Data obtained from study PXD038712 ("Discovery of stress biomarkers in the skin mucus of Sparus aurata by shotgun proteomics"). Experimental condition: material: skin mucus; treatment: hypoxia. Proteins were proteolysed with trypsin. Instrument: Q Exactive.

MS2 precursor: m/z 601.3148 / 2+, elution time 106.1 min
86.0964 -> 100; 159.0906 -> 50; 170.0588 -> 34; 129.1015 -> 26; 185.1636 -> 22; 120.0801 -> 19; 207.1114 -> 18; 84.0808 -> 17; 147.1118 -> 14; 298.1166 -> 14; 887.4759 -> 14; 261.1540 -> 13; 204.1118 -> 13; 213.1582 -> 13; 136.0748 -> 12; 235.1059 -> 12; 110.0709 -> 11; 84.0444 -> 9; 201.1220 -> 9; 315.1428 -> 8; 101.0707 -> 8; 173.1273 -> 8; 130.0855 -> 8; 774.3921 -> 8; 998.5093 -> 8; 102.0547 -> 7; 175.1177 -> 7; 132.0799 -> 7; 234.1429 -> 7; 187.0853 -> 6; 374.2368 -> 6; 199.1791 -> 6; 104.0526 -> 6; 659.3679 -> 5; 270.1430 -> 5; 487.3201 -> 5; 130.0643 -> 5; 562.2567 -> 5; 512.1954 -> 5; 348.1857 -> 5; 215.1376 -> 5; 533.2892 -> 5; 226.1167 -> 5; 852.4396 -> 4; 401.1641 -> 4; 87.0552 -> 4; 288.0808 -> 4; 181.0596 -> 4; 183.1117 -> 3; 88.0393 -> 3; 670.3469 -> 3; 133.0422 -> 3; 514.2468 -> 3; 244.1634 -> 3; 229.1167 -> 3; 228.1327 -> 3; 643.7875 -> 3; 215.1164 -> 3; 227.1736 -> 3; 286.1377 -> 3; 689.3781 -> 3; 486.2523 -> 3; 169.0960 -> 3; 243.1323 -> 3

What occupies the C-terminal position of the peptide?
Lysine, i.e. K.

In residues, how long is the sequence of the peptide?
10 residues in total.

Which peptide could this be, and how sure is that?
WQLDGDLLNK - 99%

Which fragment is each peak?
imm. Q-NH3 (84.04); imm. K-NH3 (84.08); imm. L/I (86.10); imm. N (87.06); imm. D (88.04); imm. Q (101.07); y1-H2O+ (129.10); y1-NH3+ (130.09); y1+ (147.11); imm. W (159.09); int LL-CO (199.18); int LD-CO (201.12); int LL (227.17); int LN (228.13); int LD (229.12); y2+ (261.15); int LDG (286.14); int DGD (288.08); b2-NH3+ (298.12); b2+ (315.14); y3+ (374.24); int LDGD (401.16); y4+ (487.32); y6+ (659.37); y7+ (774.39); y8+ (887.48); y9-NH3+ (998.51)

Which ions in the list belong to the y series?
y1, y2, y3, y4, y6, y7 and y8.

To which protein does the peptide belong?
26S proteasome non-ATPase regulatory subunit 6 (PSMD6, A0A671UKP9), residues 84 to 93.

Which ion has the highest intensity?
m/z 86.0964, ion imm. L/I, the immonium ion of leucine or isoleucine.

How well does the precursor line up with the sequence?
m/z (calc) = 601.3142; error = +1.0 ppm.